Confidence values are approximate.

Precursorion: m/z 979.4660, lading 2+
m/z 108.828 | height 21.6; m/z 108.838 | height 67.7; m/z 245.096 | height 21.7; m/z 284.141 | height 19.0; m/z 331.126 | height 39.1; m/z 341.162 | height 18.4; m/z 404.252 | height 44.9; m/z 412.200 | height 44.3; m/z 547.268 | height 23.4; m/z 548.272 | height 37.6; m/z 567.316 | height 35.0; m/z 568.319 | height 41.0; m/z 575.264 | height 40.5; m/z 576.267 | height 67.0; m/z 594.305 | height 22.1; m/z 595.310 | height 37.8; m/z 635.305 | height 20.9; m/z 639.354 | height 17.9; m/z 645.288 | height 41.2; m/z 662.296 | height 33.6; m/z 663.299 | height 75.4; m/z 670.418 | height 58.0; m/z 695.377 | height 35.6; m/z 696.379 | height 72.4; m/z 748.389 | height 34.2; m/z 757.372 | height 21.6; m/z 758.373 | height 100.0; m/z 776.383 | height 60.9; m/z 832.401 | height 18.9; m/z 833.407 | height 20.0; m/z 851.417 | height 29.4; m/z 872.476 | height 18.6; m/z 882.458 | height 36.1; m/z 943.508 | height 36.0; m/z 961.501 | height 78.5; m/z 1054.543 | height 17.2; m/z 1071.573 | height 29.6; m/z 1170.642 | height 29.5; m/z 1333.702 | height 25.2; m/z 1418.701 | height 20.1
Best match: SNEMYYVQASDPAILEK, probability 0.90
Mods: none
Precursor mass error: +1.8 ppm
Intensity explained: 17%
Protein match: F420-dependent formate dehydrogenase 1 subunit beta (fdhB1, Q6LXQ2)
Taxon: Methanococcus maripaludis
Fragment matches:
b3: 331.126
y6: 670.418
y8: 872.476
y9: 943.508
y10-NH3: 1054.543
y10: 1071.573
y11: 1170.642
y12: 1333.702

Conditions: Species listed for the study: Nitratidesulfovibrio vulgaris str. Hildenborough and Methanococcus maripaludis S2. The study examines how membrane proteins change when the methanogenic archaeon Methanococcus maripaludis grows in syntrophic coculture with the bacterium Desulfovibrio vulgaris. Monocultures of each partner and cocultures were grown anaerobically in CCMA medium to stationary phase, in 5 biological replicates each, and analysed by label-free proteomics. Sample details: material: whole cells; medium: CCMA medium, anaerobic, 37 °C; time: stationary phase. The proteins had been digested by trypsin. Acquisition: HCD on Orbitrap Exploris 480.